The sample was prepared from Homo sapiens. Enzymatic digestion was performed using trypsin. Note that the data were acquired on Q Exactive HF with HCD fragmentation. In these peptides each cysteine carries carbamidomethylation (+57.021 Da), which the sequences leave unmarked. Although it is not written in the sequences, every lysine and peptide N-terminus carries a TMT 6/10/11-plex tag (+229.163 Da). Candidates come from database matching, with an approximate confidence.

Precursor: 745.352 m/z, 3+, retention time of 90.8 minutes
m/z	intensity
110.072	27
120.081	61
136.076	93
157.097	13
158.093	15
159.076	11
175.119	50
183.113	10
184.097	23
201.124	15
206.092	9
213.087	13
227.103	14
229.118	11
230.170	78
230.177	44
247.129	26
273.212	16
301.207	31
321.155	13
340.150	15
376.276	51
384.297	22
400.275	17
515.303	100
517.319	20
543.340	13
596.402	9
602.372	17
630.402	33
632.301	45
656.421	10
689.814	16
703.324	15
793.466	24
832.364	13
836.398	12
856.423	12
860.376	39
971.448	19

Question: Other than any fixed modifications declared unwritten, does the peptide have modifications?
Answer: Modifications to report: none.

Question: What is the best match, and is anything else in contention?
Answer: AVDPEDDFQREMSFYR - 99%

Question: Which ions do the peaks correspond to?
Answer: 515.303: b3 | 136.076: Y immonium | 230.170: whole tag | 120.081: F immonium | 175.119: y1 | 632.301: y9^2 | 860.376: y13^2 | 301.207: b1 | 971.448: b7 | 400.275: b2 | 689.814: y10^2 | 273.212: a1 | 703.324: y5 | 158.093: y1-17 | 227.103: PE internal | 321.155: y2-17 | 213.087: DP internal | 832.364: y6 | 856.423: b6

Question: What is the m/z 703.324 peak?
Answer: m/z 703.324 is y5: the last 5 residues (MSFYR), charge 1+.

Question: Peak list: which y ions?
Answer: y1, y5, y6, y9, y10 and y13.

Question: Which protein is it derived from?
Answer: Probable rRNA-processing protein EBP2 (EBNA1BP2, Q99848), residues 95 to 110.